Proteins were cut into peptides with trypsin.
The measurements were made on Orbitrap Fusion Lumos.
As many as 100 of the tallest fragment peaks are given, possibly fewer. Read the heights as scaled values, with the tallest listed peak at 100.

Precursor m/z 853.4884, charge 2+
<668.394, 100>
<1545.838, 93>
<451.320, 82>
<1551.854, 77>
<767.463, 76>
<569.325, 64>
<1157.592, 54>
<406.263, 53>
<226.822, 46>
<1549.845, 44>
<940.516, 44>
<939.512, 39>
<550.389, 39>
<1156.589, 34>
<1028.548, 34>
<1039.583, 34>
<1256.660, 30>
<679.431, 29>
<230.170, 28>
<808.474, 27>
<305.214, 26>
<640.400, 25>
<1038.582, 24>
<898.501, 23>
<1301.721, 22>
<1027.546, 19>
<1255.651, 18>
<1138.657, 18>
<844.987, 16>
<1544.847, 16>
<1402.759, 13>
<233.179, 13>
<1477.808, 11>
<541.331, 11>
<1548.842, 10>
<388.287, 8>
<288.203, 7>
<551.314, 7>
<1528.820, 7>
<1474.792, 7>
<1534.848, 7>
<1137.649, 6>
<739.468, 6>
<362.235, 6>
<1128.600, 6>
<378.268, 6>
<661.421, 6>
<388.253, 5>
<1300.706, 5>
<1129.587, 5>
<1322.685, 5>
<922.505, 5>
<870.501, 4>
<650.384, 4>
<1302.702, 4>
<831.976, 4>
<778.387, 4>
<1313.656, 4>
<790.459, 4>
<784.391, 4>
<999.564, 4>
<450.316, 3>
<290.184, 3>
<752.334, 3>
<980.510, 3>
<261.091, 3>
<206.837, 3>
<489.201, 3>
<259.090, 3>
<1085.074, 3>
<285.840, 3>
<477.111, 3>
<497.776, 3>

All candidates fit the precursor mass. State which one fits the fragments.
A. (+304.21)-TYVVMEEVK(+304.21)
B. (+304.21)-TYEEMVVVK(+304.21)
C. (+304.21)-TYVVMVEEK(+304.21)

Candidate A.

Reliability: 0.99
Ion assignments:
* 451.320 = y1 +K(+304.21)
* 550.389 = y2 +V
* 679.431 = y3 +E
* 808.474 = y4 +E
* 939.512 = y5 +M
* 1038.582 = y6 +V
* 1137.649 = y7 +V
* 1300.706 = y8 +Y
* 406.263 = b1 +(+304.21)-T
* 569.325 = b2 +Y
* 668.394 = b3 +V
* 767.463 = b4 +V
* 898.501 = b5 +M
* 1027.546 = b6 +E
* 1156.589 = b7 +E
* 1255.651 = b8 +V
* 661.421 = y3-H2O
* 790.459 = y4-H2O
* 551.314 = b2-H2O
* 650.384 = b3-H2O
* 378.268 = a1
* 541.331 = a2
* 640.400 = a3
* 739.468 = a4
* 1128.600 = a7
* 259.090 = internal EE
* 261.091 = internal ME
* 489.201 = internal VMEE
* 305.214 = tag ion
* 940.516 = y5 M+1